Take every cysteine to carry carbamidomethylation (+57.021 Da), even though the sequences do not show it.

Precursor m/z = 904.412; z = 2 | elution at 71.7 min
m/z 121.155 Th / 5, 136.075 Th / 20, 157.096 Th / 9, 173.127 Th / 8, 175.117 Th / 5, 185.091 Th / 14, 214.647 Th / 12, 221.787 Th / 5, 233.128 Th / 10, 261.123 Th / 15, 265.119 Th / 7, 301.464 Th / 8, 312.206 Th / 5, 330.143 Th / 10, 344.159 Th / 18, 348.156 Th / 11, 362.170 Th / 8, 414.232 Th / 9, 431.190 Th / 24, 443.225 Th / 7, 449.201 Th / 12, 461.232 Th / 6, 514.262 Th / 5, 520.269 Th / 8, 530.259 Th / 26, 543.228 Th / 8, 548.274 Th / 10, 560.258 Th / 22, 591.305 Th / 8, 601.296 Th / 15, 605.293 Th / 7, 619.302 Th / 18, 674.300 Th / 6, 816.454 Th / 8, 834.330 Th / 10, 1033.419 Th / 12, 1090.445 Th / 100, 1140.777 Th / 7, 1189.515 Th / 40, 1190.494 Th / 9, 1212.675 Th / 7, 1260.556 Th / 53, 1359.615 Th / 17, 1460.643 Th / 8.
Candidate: SPYTVAVGQACNPGACR
Confidence: high
Chemical formula: C74H118N24O25S2
Calculated mass: 1806.8141 Da
Source protein: Filamin A, alpha (FLNA, A0A0B8RSX6)
Protein's organism: Sus scrofa
Stretches of unproven order: S1-P2, Q9-A10, P13-C16
Peak identities: 1090.445 = y10, 1260.556 = y12, 1189.515 = y11, 530.259 = b5-H2O, 431.190 = b4-H2O, 560.258 = y5, 136.075 = imm. Y, 344.159 = int. PYT-H2O, 619.302 = b6, 1359.615 = y13, 601.296 = b6-H2O, 261.123 = int. PY, 185.091 = b2, 1033.419 = y9, 449.201 = b4, 348.156 = b3, 233.128 = int. PY-CO, 330.143 = b3-H2O, 548.274 = b5, 834.330 = y7, 157.096 = a2, 362.170 = int. PYT, 543.228 = y5-NH3, 265.119 = int. YT, 674.300 = y6, 175.117 = y1

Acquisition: The specimen is from Sus scrofa domesticus. Protein digestion was performed with trypsin. Precursors were fragmented using HCD; instrument: Q Exactive HF.